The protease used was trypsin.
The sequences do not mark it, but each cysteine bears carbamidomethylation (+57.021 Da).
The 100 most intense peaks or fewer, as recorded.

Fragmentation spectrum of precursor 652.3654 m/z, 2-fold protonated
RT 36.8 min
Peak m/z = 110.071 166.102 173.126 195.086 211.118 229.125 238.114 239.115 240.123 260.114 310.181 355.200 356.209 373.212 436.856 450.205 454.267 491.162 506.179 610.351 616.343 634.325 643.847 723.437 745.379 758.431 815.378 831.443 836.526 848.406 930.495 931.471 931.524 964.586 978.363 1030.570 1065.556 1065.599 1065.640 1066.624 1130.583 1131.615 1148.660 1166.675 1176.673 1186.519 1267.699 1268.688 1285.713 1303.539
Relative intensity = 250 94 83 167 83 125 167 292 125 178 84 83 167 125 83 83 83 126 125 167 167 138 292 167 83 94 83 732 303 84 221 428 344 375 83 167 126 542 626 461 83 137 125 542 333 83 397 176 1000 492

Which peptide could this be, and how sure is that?
HTTGALLGGHAIR (0.99)

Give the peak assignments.
110.071 [immonium H], 211.118 [a2], 239.115 [b2], 450.205 [b5-H2O], 610.351 [y6], 643.847 [precursor-NH3++], 723.437 [y7], 836.526 [y8], 964.586 [y10], 1065.640 [y11], 1148.660 [y12-H2O], 1166.675 [y12]

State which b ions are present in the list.
b2.